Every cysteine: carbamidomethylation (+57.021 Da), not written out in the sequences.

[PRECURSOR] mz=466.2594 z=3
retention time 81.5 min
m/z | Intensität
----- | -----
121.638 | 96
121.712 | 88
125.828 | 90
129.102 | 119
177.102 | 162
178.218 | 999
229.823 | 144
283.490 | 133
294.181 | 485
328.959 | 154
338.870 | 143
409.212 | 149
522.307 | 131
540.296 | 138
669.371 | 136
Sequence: LGFPAK[GG]FLDFK (confidence 0.90)
Mods: a diglycine remnant of ubiquitin on K6; Elemental formula: C69H101N15O16; Monoisotopic mass: 1395.7551 Da; Error: +0.9 ppm; Organism: Homo sapiens; Measured neutral mass: 1395.756 Da; Order not fixed by the main ion series: L1-F3, P4-K6, F7-L8, F10-K11
Labelled peaks: {"y2": 294.181, "y3": 409.212, "y8++": 540.296, "y5": 669.371, "y1-H2O": 129.102}

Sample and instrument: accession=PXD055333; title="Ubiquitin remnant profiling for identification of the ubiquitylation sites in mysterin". The sample was sourced from Homo sapiens. HEK293T lysates trypsin-digested; K-ε-GG ubiquitin remnant peptides enriched (PTMScan kit); EASY-nLC 1200 C18 120-min gradient; Orbitrap Fusion Lumos DDA, HCD 30%. Protease: trypsin. Instrument used: Orbitrap Fusion Lumos. Fragmentation used: HCD.